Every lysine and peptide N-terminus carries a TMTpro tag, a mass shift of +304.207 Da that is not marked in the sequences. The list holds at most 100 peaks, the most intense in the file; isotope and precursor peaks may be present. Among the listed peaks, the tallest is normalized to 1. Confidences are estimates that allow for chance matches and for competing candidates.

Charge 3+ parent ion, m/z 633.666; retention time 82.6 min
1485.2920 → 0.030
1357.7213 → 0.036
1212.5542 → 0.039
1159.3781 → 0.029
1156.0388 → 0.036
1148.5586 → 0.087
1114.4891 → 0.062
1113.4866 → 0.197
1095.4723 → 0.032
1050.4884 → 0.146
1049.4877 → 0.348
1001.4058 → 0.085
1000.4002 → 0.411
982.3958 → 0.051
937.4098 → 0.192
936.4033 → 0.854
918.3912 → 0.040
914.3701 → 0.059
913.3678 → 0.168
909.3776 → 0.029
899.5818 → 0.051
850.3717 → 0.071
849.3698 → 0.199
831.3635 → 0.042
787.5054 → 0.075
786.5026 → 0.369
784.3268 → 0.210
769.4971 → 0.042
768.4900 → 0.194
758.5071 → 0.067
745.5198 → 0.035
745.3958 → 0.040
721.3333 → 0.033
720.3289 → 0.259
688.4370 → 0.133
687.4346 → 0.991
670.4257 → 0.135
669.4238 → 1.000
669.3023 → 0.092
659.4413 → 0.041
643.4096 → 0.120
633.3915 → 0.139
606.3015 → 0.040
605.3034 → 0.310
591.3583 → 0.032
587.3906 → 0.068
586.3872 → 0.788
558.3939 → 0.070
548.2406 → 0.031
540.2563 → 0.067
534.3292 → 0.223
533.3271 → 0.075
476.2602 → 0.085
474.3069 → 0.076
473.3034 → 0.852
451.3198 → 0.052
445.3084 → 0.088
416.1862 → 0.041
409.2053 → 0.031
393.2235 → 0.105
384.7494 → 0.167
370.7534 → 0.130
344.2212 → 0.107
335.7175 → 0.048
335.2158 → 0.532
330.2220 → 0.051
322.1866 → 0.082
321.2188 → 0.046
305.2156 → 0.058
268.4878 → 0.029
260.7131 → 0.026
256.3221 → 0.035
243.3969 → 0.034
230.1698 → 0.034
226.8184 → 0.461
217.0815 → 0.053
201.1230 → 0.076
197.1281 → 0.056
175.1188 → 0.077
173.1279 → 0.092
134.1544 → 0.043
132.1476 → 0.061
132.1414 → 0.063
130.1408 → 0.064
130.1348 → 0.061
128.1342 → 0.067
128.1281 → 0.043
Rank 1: PALTVLSEDEM(+15.99)AFR (0.99)
Calculated mass: 1897.9780 Da
Explained intensity: 78%
Cleavages seen: 12 of 13
Protein match: Short/branched chain specific acyl-CoA dehydrogenase, mitochondrial (Bd1973, Q6MLN4)
Location: 9-22
Peak identities:
b_4-H2O: 669.4238
b_4: 687.4346
y_8-CH4SO: 936.4033
b_2: 473.3034
b_3: 586.3872
y_8: 1000.4002
b_5: 786.5026
y_9-CH4SO: 1049.4877
y_5-CH4SO: 605.3034
y_6-CH4SO: 720.3289
y_6: 784.3268
y_7-CH4SO: 849.3698
y_9: 1113.4866
b_5-H2O: 768.4900
y_8-CH4SO M+1: 937.4098
y_7: 913.3678
y_9-CH4SO M+1: 1050.4884
b_4-H2O M+1: 670.4257
b_4 M+1: 688.4370
y_3: 393.2235
y_5: 669.3023
int(TV-CO): 173.1279
a_2: 445.3084
y_10-CH4SO: 1148.5586
y_4-CH4SO: 476.2602
y_8 M+1: 1001.4058
y_2: 322.1866
y_1: 175.1188
int(TV): 201.1230
b_2 M+1: 474.3069
b_5 M+1: 787.5054
y_7-CH4SO M+1: 850.3717
a_3: 558.3939
b_3 M+1: 587.3906
y_4: 540.2563
a_5: 758.5071
reporter: 128.1342
reporter: 130.1408
reporter: 132.1414
y_9 M+1: 1114.4891
reporter: 132.1476
reporter: 130.1348
y_7 M+1: 914.3701
whole tag: 305.2156
int(SE): 217.0815
y_8-H2O: 982.3958
b_6: 899.5818
reporter: 128.1281
reporter: 134.1544
b_5-H2O M+1: 769.4971
a_4: 659.4413
y_5-CH4SO M+1: 606.3015
y_10: 1212.5542
y_6-CH4SO M+1: 721.3333
y_9-H2O: 1095.4723
y_9-H2O^2: 548.2406

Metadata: Peptides were generated by digestion with trypsin. These spectra were measured on Orbitrap Fusion Lumos.